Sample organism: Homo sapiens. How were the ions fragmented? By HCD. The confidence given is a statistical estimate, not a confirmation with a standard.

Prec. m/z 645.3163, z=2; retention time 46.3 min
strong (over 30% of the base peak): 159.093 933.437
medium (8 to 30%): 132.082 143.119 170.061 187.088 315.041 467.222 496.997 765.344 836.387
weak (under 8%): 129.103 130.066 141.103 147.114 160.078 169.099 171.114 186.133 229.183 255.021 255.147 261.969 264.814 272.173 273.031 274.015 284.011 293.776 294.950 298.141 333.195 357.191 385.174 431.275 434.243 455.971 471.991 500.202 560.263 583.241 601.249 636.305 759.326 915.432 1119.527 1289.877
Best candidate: GLWPAESDTWK - 99%
Mods: none
Error: +7.2 ppm
Species: Homo sapiens
Measured neutral mass: 1288.618 Da
Residues the ladder does not order: G1-L2, S7-D8
Explained peaks:
159.093 imm(W)
933.437 y8
467.222 y8++
836.387 y7
765.344 y6
143.119 a2
500.202 internal PAESD
434.243 y3
601.249 internal PAESDT
560.263 y9++
915.432 y8-H2O
636.305 y5
171.114 b2
1119.527 y9
333.195 y2
357.191 b3
141.103 internal PA-CO
298.141 internal PAE
147.114 y1
385.174 internal PAES
169.099 internal PA
129.103 y1-H2O